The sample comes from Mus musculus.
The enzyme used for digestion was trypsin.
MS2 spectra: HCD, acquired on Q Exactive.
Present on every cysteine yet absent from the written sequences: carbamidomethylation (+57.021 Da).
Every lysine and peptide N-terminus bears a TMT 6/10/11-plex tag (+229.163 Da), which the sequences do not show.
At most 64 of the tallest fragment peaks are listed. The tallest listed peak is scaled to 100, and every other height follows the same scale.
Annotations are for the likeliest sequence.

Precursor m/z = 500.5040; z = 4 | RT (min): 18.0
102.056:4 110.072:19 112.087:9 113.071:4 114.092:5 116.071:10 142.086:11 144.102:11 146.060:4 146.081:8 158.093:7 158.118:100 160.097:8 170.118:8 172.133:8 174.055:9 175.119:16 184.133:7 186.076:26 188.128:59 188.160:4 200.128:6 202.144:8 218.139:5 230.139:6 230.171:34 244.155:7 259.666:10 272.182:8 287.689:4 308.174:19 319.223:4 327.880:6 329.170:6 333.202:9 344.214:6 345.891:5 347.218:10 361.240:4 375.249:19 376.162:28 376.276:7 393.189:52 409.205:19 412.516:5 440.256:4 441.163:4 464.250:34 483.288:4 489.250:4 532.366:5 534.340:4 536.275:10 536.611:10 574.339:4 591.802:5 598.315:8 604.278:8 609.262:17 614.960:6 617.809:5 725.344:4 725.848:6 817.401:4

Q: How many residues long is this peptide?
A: Residues: 12.

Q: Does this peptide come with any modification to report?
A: Yes, record dioxidation on W11.

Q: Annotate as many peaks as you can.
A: y1 = 175.119, y2 = 393.189, y4 = 609.262, y7++ = 591.802, b1 = 344.214, b3++ = 308.174, b5 = 817.401, b5++ = 409.205, b8+++ = 464.250, b10+++ = 536.275, y1-NH3 = 158.093, y2-NH3 = 376.162, b2-NH3 = 483.288, b3-NH3 = 598.315, internal-DKT = 574.339, immonium R-NH3 = 112.087, cleaved tag = 230.171, b10+++ iso1 = 536.611

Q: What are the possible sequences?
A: NRDSDKTDTDW[+31.9898]R
Probability: 0.90

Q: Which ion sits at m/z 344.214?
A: Peak m/z 344.214 -> b1: the first residue (N), charge 1+.